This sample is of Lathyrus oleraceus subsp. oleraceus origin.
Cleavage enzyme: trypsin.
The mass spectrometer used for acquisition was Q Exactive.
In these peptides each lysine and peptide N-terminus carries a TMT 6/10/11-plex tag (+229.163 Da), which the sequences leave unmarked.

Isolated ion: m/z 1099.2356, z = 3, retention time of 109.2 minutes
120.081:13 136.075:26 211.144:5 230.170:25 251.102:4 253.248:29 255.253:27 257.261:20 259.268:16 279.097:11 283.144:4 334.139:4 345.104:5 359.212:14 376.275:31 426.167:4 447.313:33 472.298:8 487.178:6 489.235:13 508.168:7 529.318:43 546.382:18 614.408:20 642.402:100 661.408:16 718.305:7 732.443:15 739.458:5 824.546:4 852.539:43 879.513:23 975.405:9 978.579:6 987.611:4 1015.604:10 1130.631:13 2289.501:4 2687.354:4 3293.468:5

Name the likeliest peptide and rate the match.
ELGLPLYDGGDAADLFYDYVFADVAK
Confidence: very high, 99%
Could also be: n/a

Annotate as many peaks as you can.
immonium F = 120.081; immonium Y = 136.075; internal-LP = 211.144; intact tag = 230.170; internal-YD-CO = 251.102; internal-YD = 279.097; internal-FAD = 334.139; internal-DGGD = 345.104; b1 = 359.212; y1 = 376.275; internal-FYD = 426.167; y2 = 447.313; b2 = 472.298; internal-PLYD = 489.235; b3 = 529.318; y3 = 546.382; a4 = 614.408; b4 = 642.402; y4 = 661.408; y5 = 732.443; b5 = 739.458; a6 = 824.546; b6 = 852.539; y6 = 879.513; y7 = 978.579; a7 = 987.611; b7 = 1015.604; b8 = 1130.631

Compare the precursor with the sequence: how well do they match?
theoretical_mz=1099.2320; error=+3.3 ppm.

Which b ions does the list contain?
b1, b2, b3, b4, b5, b6, b7 and b8.

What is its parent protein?
EF-hand domain-containing protein (KIW84_030333, A0A9D4XMS7, Pisum sativum), residues 268 to 293.